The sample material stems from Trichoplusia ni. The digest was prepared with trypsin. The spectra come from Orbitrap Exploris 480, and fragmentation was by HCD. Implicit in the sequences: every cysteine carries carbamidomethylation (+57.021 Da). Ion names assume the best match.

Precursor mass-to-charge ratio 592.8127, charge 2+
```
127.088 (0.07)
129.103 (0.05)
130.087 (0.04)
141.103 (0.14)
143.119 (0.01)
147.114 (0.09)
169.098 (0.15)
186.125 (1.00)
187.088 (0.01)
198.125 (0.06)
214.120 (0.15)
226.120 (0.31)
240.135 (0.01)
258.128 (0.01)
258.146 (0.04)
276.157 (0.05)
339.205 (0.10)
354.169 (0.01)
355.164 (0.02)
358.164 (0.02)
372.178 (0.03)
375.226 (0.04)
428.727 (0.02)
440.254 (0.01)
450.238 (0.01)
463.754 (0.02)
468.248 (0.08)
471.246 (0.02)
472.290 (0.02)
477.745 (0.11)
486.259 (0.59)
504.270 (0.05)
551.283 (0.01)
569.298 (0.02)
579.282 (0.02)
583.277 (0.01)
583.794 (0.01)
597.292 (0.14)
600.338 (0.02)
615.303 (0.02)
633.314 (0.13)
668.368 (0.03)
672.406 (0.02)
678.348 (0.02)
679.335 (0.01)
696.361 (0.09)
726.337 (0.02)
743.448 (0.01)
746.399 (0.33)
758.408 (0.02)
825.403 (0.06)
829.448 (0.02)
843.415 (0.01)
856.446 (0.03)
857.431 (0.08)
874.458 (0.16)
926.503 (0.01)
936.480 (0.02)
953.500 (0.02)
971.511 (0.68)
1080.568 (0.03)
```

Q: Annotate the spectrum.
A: 129.103 y1-18 | 130.087 y1-17 | 147.114 y1 | 186.125 a2 | 198.125 int. PQ-28 | 214.120 b2 | 226.120 int. PQ | 258.146 y2-18 | 276.157 y2 | 339.205 int. PQI | 354.169 int. IEE-18 | 358.164 int. EEV | 372.178 int. IEE | 375.226 y3 | 428.727 y7-18^2 | 468.248 int. PQIE | 471.246 int. IEEV | 477.745 y8-17^2 | 486.259 y8^2 | 504.270 y4 | 597.292 int. PQIEE | 615.303 y5-18 | 633.314 y5 | 696.361 int. PQIEEV | 746.399 y6 | 856.446 y7-18 | 857.431 y7-17 | 874.458 y7 | 953.500 y8-18 | 971.511 y8

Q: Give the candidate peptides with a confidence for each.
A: NVPQIEEVEK (confidence 0.99)

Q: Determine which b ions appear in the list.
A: b2.

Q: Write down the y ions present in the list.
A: y1, y2, y3, y4, y5, y6, y7 and y8.

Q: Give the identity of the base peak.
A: What appears at m/z 186.125 is a2, namely the first 2 residues (NV), charge 1+, minus CO.